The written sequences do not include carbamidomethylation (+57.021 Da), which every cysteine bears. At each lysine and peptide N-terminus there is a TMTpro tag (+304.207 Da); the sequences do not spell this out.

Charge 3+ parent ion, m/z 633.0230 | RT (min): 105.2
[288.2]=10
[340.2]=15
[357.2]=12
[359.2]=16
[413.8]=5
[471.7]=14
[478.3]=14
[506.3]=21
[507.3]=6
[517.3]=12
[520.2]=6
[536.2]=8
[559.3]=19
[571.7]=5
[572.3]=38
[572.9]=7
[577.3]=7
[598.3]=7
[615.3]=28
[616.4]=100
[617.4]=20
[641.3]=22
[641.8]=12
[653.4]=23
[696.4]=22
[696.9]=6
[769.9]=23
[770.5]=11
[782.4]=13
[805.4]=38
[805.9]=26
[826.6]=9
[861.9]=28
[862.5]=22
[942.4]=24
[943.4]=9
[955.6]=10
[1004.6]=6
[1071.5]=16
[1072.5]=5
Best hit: VIVPLECEFFALR
Confidence in the match: very strong
Other contenders: none found
Mods: only the fixed ones | Formula: C83[13C]7H142N18[15N]2O22S | Precursor mass error: -1.7 ppm | Intensity explained: 70% | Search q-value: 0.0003 | Residues whose order the peaks leave open: V1-I2
Fragment ions:
288.2  y(2)+
357.2  b(4)++
359.2  y(3)+
413.8  b(5)++
471.7  y(7)++
478.3  b(6)++
506.3  y(4)+
507.3  y(4)+ isotope
517.3  b(2)+
536.2  y(8)++
598.3  b(3)-H2O+
616.4  b(3)+
617.4  b(3)+ isotope
641.3  y(10)++
653.4  y(5)+
696.4  b(9)++
769.9  b(10)++
782.4  y(6)+
805.4  b(11)++
826.6  b(5)+
861.9  b(12)++
942.4  y(7)+
943.4  y(7)+ isotope
955.6  b(6)+
1071.5  y(8)+
1072.5  y(8)+ isotope

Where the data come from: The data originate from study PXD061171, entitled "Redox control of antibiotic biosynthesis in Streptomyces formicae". This sample is of Streptomyces formicae origin. Sample conditions: material: whole-cell biomass; medium: SFM agar; time: 5 days growth. The protease here was trypsin. Instrument used: Orbitrap Eclipse. Fragmentation used: CID. Fragment masses are of low resolution, good to about 0.5 m/z.